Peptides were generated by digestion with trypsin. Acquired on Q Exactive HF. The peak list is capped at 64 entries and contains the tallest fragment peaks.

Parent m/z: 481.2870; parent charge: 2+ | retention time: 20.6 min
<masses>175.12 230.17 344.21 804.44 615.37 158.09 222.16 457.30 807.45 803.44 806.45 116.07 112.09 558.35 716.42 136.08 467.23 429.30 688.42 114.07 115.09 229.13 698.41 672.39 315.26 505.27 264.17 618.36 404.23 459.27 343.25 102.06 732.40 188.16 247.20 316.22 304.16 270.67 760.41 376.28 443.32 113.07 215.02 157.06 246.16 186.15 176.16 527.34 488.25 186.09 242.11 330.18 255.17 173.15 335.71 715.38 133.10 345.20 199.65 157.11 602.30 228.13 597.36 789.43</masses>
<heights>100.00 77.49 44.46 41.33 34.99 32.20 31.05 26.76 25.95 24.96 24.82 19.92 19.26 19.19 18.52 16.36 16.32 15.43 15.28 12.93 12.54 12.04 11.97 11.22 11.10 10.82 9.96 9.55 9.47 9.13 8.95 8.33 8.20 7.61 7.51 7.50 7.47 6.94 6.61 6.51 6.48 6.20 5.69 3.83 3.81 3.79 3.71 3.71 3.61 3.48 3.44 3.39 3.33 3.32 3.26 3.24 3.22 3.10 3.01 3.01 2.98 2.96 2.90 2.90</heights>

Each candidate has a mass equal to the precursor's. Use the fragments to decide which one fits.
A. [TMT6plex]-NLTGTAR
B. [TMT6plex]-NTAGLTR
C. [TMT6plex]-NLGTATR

A = [TMT6plex]-NLTGTAR. Counting the matched b and y ions gives 10 for A, 3 for B and 6 for C.

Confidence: very strong
Fragment matches:
ion	m/z
y1	175.12
cleaved tag	230.17
b1	344.21
b4	615.37
y1-NH3	158.09
b2	457.30
imm. R-NH3	112.09
b3	558.35
b5	716.42
a2	429.30
a5	688.42
y2-NH3	229.13
b5-H2O	698.41
y5	505.27
y6	618.36
y4	404.23
a1	316.22
y2	246.16
y5-NH3	488.25
y3-NH3	330.18
y1-H2O	157.11
b4-H2O	597.36